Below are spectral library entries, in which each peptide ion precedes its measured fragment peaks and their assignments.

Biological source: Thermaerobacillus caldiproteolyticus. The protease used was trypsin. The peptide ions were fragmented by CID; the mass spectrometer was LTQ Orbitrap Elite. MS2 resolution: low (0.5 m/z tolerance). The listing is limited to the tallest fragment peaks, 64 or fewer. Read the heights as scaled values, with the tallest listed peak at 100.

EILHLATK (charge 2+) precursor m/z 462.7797
215.1 4 a2
243.1 2 b2
319.2 1 y3
341.7 3 y6 2+
432.3 3 y4
445.2 9
446.2 6
453.9 100 prec-H2O 2+
455.0 2
475.3 1 b4-H2O
569.4 5 y5
570.4 2 y5 13C
682.4 8 y6
683.4 3 y6 13C
778.5 1
How sure: 0.99

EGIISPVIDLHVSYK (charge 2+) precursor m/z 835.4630
300.1 7
310.2 2 y2
324.2 2
367.2 3
369.3 3
385.3 2 a4
387.2 4
395.3 3 b4-H2O
397.2 7 y3
413.3 4 b4
425.3 2
464.2 6
465.3 2
472.4 4 a5
482.2 13 b5-H2O
496.4 5 y4
500.3 5 b5
585.3 3
585.9 10 y10 2+
586.6 4
629.8 25 y11 2+
633.3 7 y5
634.4 3 y5 13C
668.4 2
677.2 3
678.4 3 b7-H2O
686.1 23 y12 2+
696.5 3 b7
746.5 11 y6
747.6 3 y6 13C
753.4 2
762.4 3
771.5 4
791.4 4 b8-H2O
793.2 2
803.4 2
814.1 2
817.5 14
818.4 5
826.2 6
826.9 11
861.5 20 y7
862.7 7 y7 13C
924.6 3 b9
974.6 13 y8
975.7 6 y8 13C
1073.7 5 y9
1074.6 2 y9 13C
1152.8 3
1154.1 2
1156.7 3 b11-H2O
1170.7 100 y10
1171.7 50 y10 13C
1172.7 2
1174.7 3 b11
1255.7 4 b12-H2O
1256.7 2 b12-H2O 13C
1257.7 42 y11
1258.7 26 y11 13C
1273.9 9 b12
1360.9 2 b13
1370.8 7 y12
1372.0 4
1505.9 2 b14-H2O
How sure: 0.99

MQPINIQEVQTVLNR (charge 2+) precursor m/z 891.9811
336.0 9
402.1 6 y3
438.3 5
449.2 15
562.2 34
602.3 9 y5
633.3 29
661.3 65
662.2 9
680.3 9 b6-NH3
681.4 5 b6-NH3 13C
697.3 7 b6
698.4 15
699.3 13
720.5 6
730.4 5 y6
753.0 5
753.9 11
761.5 13
762.6 100 y13 2+
774.4 26
778.6 6
781.6 6
792.8 6
817.2 5
826.2 6
828.3 6
829.5 6
849.5 21
860.5 5
861.4 10
862.3 15
865.4 9
866.4 12
867.5 12
868.4 6
873.5 19
874.6 34
875.5 10
881.8 6
883.1 34 prec-H2O 2+
905.5 21
958.6 5 y8
976.1 6
992.5 5
993.5 9
1067.9 6
1068.6 21 y9-H2O
1069.5 8
1086.6 24 y9
1087.7 11 y9 13C
1105.5 9
1106.4 12
1122.5 10
1123.5 15
1124.6 14
1181.7 5
1199.8 5 y10
1254.6 5 a11
1313.7 11 y11
1314.8 5 y11 13C
1381.7 5 b12
1523.9 17 y13
1525.1 12 y13 13C
How sure: 0.99

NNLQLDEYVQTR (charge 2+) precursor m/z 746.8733
322.2 22
323.1 21
324.2 12
342.1 30 b3
404.2 31 y3
457.2 11
470.2 17 b4
503.3 23 y4
566.3 18 b5-NH3
582.0 14
583.3 30 b5
584.3 10 b5 13C
600.3 10
616.4 10
633.0 21 y10 2+
637.3 9
638.4 12
639.3 19
654.5 11
666.5 19 y5
675.3 10
682.4 25
683.4 21
690.1 13
698.4 13 b6
703.4 17
712.4 11
714.6 31
716.4 20
717.2 10
717.9 27
719.5 13
721.0 14
722.1 15
724.5 16
728.5 34
729.7 100
732.8 14
737.9 58 prec-H2O 2+
738.9 47
775.4 12
776.4 17
777.5 17
795.4 27 y6
892.5 9
910.5 63 y7
911.5 27 y7 13C
967.5 9
973.4 10 b8-NH3
1023.6 57 y8
1024.6 27 y8 13C
1072.5 12 b9-NH3
1073.5 9 b9-NH3 13C
1089.6 16 b9
1090.5 14
1151.7 47 y9
1152.6 33 y9 13C
1153.7 9
1168.7 12
1169.7 26
1170.7 37
1171.7 11
1264.8 12 y10
1265.7 12 y10 13C
How sure: 0.99

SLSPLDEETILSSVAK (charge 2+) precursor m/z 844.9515
288.3 1
326.4 1
404.4 4 y4
413.2 2
486.4 1
491.3 10 y5
492.2 2 y5 13C
584.4 1
595.4 2
604.4 11 y6
605.4 2 y6 13C
692.8 5
701.6 100 y13 2+
702.6 1
717.5 5 y7
718.5 2 y7 13C
724.4 2
731.3 1
736.1 20 y14-H2O 2+
742.6 2
745.1 64 y14 2+
780.4 1
818.6 8 y8
819.8 2 y8 13C
827.0 3
827.6 1
836.1 1
867.5 1
871.5 1
885.4 1
911.6 1
936.3 2
947.6 9 y9
948.8 3 y9 13C
972.7 2
980.8 1
998.7 1
1049.6 2
1058.8 1
1067.8 3
1068.6 1
1076.7 9 y10
1077.6 3 y10 13C
1085.8 3 b10
1086.8 1 b10 13C
1180.7 2 b11-H2O
1181.6 1 b11-H2O 13C
1191.7 12 y11
1192.7 6 y11 13C
1198.7 2 b11
1199.7 1 b11 13C
1268.8 1
1285.9 2 b12
1304.9 2 y12
1401.8 13 y13
1402.8 6 y13 13C
1488.9 4 y14
1490.0 2 y14 13C
How sure: 0.99